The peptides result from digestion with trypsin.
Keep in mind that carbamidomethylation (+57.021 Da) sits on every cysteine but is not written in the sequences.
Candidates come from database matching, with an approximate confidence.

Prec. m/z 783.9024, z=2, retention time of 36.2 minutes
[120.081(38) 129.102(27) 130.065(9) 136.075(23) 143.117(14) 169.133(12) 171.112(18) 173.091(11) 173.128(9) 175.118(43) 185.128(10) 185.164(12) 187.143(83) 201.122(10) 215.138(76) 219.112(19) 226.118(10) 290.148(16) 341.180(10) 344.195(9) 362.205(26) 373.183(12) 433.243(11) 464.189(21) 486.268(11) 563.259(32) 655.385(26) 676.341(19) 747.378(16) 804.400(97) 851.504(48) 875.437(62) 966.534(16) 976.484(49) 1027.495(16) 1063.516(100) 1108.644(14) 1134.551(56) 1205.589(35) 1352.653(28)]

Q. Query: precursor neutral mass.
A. From (m/z − 1.00728) × 2 we get 1565.790 Da.

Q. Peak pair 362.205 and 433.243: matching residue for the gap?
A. They sit 71.038 apart, and that matches alanine (A) (residue mass 71.037).

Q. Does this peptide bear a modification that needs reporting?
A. None.

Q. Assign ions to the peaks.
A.
m/z 175.12: y1 +R
m/z 464.19: y3 +CE
m/z 563.26: y4 +V
m/z 676.34: y5 +I
m/z 747.38: y6 +A
m/z 804.40: y7 +G
m/z 875.44: y8 +A
m/z 976.48: y9 +T
m/z 1063.52: y10 +S
m/z 1134.55: y11 +A
m/z 1205.59: y12 +A
m/z 1352.65: y13 +F
m/z 215.14: b2 +TI
m/z 362.21: b3 +F
m/z 433.24: b4 +A
m/z 344.20: b3-H2O
m/z 486.27: b5-H2O
m/z 187.14: a2
m/z 173.09: internal TA
m/z 185.13: internal AI
m/z 219.11: internal FA
m/z 290.15: internal FAA
m/z 120.08: immonium F

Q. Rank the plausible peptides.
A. TIFAASTAGAIVCER, probability 99%

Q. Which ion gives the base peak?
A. It is y10 at m/z 1063.516: the last 10 residues (STAGAIVCER), charge 1+.

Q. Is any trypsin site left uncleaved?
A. Missed cleavages: none.

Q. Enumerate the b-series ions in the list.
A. b2, b3 and b4.

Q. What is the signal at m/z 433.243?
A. Ion: b4. m/z: 433.243. Corresponds to the first 4 residues (TIFA), charge 1+.